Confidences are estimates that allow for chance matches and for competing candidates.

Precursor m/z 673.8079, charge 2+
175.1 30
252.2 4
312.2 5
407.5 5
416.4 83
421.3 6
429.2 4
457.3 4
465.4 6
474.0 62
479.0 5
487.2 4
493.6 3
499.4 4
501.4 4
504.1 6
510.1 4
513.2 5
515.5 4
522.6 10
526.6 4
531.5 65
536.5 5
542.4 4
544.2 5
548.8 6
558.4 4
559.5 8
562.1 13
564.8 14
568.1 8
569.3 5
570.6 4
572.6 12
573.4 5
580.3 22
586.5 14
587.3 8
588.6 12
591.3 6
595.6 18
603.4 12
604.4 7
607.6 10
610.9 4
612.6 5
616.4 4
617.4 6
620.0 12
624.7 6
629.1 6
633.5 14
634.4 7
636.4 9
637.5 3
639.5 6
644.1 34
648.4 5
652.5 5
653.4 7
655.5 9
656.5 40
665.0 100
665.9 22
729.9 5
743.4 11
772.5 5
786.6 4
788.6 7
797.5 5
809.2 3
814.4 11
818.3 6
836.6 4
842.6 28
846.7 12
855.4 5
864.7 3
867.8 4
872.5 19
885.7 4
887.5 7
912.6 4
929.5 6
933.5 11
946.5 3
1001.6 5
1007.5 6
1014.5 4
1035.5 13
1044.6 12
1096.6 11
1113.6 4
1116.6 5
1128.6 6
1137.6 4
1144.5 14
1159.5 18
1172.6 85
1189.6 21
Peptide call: GLDDDAREYHR - high
Molecular formula: C55H83N19O21; Theoretical neutral mass: 1345.6011 Da; Bonds covered: 7 of 10; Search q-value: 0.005
Ions assigned: 175.1 [y1] | 312.2 [y2] | 416.4 [y6²⁺] | 946.5 [y7] | 474.0 [y7²⁺] | 531.5 [y8²⁺] | 743.4 [b7] | 872.5 [b8] | 1035.5 [b9] | 1172.6 [b10] | 457.3 [y3-H2O] | 814.4 [y6-NH3] | 929.5 [y7-NH3] | 1044.6 [y8-NH3] | 1159.5 [y9-NH3] | 636.4 [y10-H2O²⁺] | 855.4 [b8-NH3] | 1144.5 [a10] | 665.0 [p-H2O²⁺]

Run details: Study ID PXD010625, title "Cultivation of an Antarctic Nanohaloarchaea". enzyme=trypsin. Spectra were acquired on Orbitrap Fusion Lumos. Fragment m/z values are accurate only to about 0.5.